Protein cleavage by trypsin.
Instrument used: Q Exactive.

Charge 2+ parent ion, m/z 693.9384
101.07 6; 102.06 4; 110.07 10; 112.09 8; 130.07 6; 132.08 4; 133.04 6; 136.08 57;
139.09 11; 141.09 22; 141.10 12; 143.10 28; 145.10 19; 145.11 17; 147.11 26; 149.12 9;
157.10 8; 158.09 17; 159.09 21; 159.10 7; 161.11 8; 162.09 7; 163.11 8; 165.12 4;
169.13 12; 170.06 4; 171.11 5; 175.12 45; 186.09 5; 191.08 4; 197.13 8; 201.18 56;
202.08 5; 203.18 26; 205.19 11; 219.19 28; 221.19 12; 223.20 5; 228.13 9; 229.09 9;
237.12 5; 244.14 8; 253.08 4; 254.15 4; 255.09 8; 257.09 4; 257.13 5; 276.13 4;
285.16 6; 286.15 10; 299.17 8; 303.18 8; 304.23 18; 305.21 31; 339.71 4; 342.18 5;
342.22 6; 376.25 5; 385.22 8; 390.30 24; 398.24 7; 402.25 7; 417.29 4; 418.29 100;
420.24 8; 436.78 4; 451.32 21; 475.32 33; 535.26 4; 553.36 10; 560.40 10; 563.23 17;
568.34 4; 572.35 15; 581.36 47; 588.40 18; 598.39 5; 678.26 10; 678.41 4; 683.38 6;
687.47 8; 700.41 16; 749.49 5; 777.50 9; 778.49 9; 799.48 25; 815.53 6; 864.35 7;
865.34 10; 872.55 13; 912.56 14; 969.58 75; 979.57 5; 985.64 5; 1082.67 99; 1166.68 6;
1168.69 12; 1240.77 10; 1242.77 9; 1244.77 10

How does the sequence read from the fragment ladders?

Neutral mass 1385.862 Da (precursor m/z 693.9384, 2+).

Stepping through the y ions from the C-terminus, beginning from water plus a proton (19.018):
y1 175.12: +156.10 = R
y? 303.18: +128.06 = a gap that fits Q, or A + G (order open)
y? 402.25: +99.07 = V
y? 572.35: +170.10 = a gap that fits A + V, or G + L/I (order open)
y? 700.41: +128.06 = Q
y? 799.48: +99.07 = V
y? 912.56: +113.08 = L/I
y? 969.58: +57.02 = G
Last y ion to MH+: 417.29 = L/I with the terminal +304.21

b ions, from the N-terminus, starting at a proton (1.007):
b1 418.29: +417.28 = L/I with the terminal +304.21
b2 475.32: +57.03 = G
b3 588.40: +113.08 = L/I
b4 687.47: +99.07 = V
b5 815.53: +128.06 = Q
b6 872.55: +57.02 = G
b7 985.64: +113.09 = L/I

Reading, N- to C-terminus: [iTRAQ8plex]-LGLVQGLV<128.06>R (unresolved stretches are given as masses). L is written for L/I.

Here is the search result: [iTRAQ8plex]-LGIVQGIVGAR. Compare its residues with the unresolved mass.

128.06 = GA (calculated 128.059)
Total: 1385.866 Da calculated, 1385.862 Da from the precursor.

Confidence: 99%
Annotated peaks: 175.12 (y1+) | 303.18 (y3+) | 402.25 (y4+) | 572.35 (y6+) | 700.41 (y7+) | 799.48 (y8+) | 912.56 (y9+) | 969.58 (y10+) | 418.29 (b1+) | 475.32 (b2+) | 588.40 (b3+) | 687.47 (b4+) | 815.53 (b5+) | 872.55 (b6+) | 985.64 (b7+) | 158.09 (y1-NH3+) | 286.15 (y3-NH3+) | 385.22 (y4-NH3+) | 683.38 (y7-NH3+) | 390.30 (a1+) | 560.40 (a3+) | 228.13 (internal-VGA) | 285.16 (internal-VQG) | 299.17 (internal-QGI) | 398.24 (internal-GIVQ) | 101.07 (Imm-Q) | 112.09 (Imm-R-NH3)